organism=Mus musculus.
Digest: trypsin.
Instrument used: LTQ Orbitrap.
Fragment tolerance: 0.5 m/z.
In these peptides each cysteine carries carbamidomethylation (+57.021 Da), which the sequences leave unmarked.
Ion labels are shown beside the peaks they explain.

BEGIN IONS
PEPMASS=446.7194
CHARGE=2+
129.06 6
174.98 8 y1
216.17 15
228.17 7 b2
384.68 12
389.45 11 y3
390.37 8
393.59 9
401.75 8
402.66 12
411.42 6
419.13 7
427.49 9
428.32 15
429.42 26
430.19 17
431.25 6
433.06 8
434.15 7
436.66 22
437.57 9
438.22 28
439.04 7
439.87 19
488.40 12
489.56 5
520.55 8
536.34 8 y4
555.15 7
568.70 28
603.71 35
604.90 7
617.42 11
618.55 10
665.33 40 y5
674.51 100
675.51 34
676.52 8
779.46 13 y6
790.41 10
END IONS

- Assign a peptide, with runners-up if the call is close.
  INEM[+15.9949]VDR, 99%